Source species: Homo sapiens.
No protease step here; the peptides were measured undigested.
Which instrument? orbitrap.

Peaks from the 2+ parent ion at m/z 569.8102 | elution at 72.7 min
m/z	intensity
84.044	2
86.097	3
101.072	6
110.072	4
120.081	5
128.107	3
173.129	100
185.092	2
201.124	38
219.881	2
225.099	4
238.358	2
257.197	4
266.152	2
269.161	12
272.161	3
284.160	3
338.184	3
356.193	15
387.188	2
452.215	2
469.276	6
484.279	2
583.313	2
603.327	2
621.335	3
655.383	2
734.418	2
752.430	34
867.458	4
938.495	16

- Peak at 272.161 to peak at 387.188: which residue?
  Observed difference: 115.027. Matching residue: aspartate (D). Residue mass: 115.027.

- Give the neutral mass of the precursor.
  The value is 1137.606 Da, the product of (m/z − 1.00728) and 2.

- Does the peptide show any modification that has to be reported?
  The answer is no.

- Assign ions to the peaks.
  - 269.161: y2 +HL
- 356.193: y3 +S
- 469.276: y4 +I
- 655.383: y6 +SV
- 752.430: y7 +P
- 867.458: y8 +D
- 938.495: y9 +A
- 201.124: b2 +TV
- 272.161: b3 +A
- 387.188: b4 +D
- 338.184: y3-H2O
- 734.418: y7-H2O
- 173.129: a2
- 185.092: internal-PS
- 225.099: internal-SH
- 266.152: internal-PSV-H2O
- 284.160: internal-PSV
- 484.279: internal-PSVIS
- 621.335: internal-PSVISH
- 86.097: imm(L/I)
- 110.072: imm(H)

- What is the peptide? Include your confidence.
  TVADPSVISHL
Match confidence: 99%

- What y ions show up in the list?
  y2, y3, y4, y6, y7, y8 and y9.

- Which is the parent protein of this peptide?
  Acetyl-coenzyme A synthetase, cytoplasmic (ACSS2, Q9NR19), residues 682 to 692.

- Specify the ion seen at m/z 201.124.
  m/z 201.124 is assigned as b2, that is, the first 2 residues (TV), charge 1+.